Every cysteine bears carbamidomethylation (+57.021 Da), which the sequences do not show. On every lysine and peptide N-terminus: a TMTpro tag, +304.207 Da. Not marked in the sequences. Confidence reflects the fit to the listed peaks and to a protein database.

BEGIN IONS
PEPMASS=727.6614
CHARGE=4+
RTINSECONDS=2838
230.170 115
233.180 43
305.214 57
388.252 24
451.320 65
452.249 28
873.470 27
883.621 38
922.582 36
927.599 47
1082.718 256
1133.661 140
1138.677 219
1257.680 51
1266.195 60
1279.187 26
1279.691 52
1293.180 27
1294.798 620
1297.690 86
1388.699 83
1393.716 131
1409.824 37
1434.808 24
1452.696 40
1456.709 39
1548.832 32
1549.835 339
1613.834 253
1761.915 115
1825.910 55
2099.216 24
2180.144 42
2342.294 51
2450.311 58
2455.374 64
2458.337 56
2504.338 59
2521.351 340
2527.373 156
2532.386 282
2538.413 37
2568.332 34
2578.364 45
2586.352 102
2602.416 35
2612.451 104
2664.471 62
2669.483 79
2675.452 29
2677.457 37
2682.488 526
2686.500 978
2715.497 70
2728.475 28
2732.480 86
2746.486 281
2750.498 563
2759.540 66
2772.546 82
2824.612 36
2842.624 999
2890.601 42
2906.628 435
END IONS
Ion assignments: 451.320 y1, 883.621 y2, 1082.718 y4, 1294.798 y6, 1409.824 y7, 452.249 b1, 1613.834 b9, 1825.910 b11, 1434.808 b8-64, 1549.835 b9-64, 1761.915 b11-64, 305.214 cleaved tag
Candidate: M(+15.99)LGGEEEKDPDAQKK
Match confidence: 90%
Elemental formula: C101[13C]28H215N23[15N]8O40S | Calculated monoisotopic mass: 2906.6165 Da | Precursor error: -0.0 ppm | Matched intensity: 21% | Protein match: Complexin-2 (Cplx2, P84087) | Protein positions: 19-33 | Precursor neutral mass: 2906.616 Da

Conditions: The sample analysed here came from Rattus norvegicus. Sample conditions: material: hippocampus; time: young adult (8 weeks old at start); tmt mix: ethanol gavage and water gavage rats; fraction: 3. The digesting enzyme was trypsin. Instrument | Q Exactive HF.